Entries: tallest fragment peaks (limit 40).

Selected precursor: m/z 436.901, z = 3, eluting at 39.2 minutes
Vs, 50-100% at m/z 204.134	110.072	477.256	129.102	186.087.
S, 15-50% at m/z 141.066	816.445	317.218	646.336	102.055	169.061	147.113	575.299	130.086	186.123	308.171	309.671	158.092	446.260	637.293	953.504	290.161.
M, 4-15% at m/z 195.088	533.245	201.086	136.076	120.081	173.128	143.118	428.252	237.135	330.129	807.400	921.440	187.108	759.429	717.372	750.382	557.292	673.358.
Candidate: ANAVHGLAEEIGK - 0.99
Elemental formula: C56H93N17O19
Monoisotopic mass: 1307.6834 Da
Share of listed intensity explained: 82%
Bonds covered: 10 of 12
From protein: Putative RNA-binding protein Alsin2 (Alsin2, Q9VVI1)
Protein positions: 128-140
Species: Drosophila melanogaster
Ions assigned: imm E 102.055; imm H 110.072; y1-H2O+ 129.102; y1-NH3+ 130.086; y1+ 147.113; a2+ 158.092; b2-NH3+ 169.061; b2+ 186.087; y2-H2O+ 186.123; y2-NH3+ 187.108; internal HG 195.088; internal AE 201.086; y2+ 204.134; internal VH 237.135; internal AVH 308.171; y3+ 317.218; internal AEE 330.129; y4-H2O+ 428.252; y4+ 446.260; y9++ 477.256; b6-NH3+ 533.245; y5-H2O+ 557.292; y5+ 575.299; y6+ 646.336; b8-NH3+ 717.372; y7+ 759.429; y8+ 816.445; y9+ 953.504

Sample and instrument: In terms of species, the sample is from Drosophila melanogaster. Digestion was done with trypsin. Instrument: Q Exactive, HCD.